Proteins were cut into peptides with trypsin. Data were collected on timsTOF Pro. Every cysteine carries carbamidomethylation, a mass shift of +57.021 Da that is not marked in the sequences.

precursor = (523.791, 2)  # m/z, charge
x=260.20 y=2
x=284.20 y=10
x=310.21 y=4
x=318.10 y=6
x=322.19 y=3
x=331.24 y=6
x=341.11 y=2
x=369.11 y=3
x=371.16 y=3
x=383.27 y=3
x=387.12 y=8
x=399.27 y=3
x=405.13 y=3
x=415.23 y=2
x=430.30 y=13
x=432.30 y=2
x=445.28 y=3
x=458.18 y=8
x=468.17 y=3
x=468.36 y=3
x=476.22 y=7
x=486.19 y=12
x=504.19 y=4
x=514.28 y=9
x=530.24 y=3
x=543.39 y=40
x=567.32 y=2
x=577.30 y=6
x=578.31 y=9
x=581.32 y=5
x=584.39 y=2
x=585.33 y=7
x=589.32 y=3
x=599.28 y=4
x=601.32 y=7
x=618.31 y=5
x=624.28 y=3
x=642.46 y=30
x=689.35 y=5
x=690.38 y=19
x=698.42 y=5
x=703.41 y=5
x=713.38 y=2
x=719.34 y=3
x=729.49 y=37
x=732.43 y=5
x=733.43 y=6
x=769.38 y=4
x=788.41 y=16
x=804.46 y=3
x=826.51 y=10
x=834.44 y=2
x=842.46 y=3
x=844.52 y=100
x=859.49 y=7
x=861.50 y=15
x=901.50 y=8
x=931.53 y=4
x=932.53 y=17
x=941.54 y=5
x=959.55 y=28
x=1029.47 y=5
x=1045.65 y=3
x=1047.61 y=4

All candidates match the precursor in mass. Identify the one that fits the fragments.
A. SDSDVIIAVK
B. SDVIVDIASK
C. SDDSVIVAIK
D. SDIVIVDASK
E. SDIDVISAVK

Candidate C: SDDSVIVAIK. Looking at matched b and y ions, we get 7 for A, 3 for B, 11 for C, 2 for D and 3 for E.

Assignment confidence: 0.99
Peak labels: 260.20 y2, 318.10 b3, 331.24 y3, 383.27 internal VIVA, 387.12 b4-H2O, 405.13 b4, 430.30 y4, 486.19 b5-H2O, 504.19 b5, 543.39 y5, 599.28 b6-H2O, 642.46 y6, 729.49 y7, 769.38 b8-H2O, 826.51 y8-H2O, 844.52 y8, 941.54 y9-H2O, 959.55 y9